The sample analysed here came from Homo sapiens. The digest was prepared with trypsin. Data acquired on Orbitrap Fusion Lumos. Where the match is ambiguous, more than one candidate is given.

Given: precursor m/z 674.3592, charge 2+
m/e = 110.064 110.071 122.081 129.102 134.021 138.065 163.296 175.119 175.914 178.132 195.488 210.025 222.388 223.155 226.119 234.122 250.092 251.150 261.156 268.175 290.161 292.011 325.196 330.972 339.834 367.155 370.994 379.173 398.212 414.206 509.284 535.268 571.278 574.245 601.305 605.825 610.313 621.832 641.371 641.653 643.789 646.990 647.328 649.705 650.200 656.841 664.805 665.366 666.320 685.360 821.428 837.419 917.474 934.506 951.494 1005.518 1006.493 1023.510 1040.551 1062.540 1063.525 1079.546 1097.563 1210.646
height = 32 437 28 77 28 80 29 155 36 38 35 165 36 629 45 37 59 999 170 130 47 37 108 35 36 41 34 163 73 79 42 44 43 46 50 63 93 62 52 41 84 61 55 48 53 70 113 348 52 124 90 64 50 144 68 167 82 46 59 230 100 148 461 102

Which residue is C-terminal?
Residue: lysine (K).

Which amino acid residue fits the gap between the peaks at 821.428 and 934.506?
The gap comes to 113.078. The residue that fits is leucine or isoleucine (L/I), residue mass 113.084.

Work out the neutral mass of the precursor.
In daltons, 1346.704, from (m/z − 1.00728) × 2.

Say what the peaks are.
{"Imm-H": 110.071, "y1-H2O": 129.102, "a2": 223.155, "b2": 251.150, "y2": 261.156, "b3-H2O": 290.161, "y3": 414.206, "y4-H2O": 509.284, "b11++": 601.305, "y11++": 605.825, "p-H2O++": 665.366, "b8": 821.428, "b9-NH3": 917.474, "b9": 934.506, "y9-NH3": 1023.510, "y9": 1040.551, "y10-H2O": 1079.546, "y10": 1097.563, "y11": 1210.646}

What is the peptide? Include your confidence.
1) HLGGSQQLLH(ox)NK (90%)

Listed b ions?
b2, b8, b9 and b11.

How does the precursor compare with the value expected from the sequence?
We calculate m/z 674.3600, so the error is -1.2 ppm.